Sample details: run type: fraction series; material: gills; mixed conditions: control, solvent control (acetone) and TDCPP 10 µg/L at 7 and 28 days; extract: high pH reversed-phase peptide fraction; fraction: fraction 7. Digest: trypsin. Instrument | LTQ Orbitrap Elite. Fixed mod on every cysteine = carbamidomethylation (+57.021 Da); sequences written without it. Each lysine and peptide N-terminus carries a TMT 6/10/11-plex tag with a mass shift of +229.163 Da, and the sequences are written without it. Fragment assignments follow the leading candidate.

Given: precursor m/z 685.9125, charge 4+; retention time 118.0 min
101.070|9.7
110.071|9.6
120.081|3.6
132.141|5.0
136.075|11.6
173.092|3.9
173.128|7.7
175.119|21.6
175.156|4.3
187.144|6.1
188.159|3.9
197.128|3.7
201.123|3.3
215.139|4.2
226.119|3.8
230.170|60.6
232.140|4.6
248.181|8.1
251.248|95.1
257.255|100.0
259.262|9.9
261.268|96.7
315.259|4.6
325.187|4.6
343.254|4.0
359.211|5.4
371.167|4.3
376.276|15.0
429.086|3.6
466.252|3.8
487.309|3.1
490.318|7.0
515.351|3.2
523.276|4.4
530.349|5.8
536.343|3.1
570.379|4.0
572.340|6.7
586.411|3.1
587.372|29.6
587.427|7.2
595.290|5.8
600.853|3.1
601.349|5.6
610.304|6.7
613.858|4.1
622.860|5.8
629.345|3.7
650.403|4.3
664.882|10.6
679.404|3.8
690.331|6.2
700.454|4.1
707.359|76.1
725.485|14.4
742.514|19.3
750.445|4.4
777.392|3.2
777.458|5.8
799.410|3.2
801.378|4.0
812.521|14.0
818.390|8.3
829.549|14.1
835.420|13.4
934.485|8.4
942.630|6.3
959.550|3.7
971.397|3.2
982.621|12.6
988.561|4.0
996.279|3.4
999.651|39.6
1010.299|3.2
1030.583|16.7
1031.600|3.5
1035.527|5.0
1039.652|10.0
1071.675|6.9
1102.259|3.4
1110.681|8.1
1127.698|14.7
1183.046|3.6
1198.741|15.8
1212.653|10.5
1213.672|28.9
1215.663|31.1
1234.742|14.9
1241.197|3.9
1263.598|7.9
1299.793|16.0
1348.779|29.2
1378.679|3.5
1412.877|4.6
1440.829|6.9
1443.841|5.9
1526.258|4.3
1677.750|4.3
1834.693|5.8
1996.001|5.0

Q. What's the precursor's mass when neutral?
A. With 1.00728 as the proton mass, (m/z − 1.00728) × 4 = 2739.621 Da.

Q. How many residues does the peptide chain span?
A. Residues: 19.

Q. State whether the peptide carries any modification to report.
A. Negative.

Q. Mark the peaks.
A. [(101.070, "imm Q"), (175.119, "y1"), (230.170, "cleaved tag"), (359.211, "b1"), (515.351, "y2-17"), (572.340, "b6^2+"), (600.853, "b7^2+"), (601.349, "int NKE"), (650.403, "y10^2+"), (664.882, "b8^2+"), (725.485, "y4-17"), (742.514, "y4"), (812.521, "y5-17"), (829.549, "y5"), (942.630, "y6"), (959.550, "b4"), (982.621, "y7-17"), (999.651, "y7"), (1030.583, "b5"), (1110.681, "y8-17"), (1127.698, "y8"), (1198.741, "y9"), (1299.793, "y10"), (1412.877, "y11")]

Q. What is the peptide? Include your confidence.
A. ENKEAIGQLTAQGLSPIKR
Confidence: 99%
Probably mixed in: KLLEEYNITAATVQPSGPHGR (4+), giving y2 232.140, y4 466.252, y5 523.276, y6 610.304, y7 707.359, y8 835.420, y9 934.485, y10 1035.527, b5 1071.675, b6 1234.742, b7 1348.779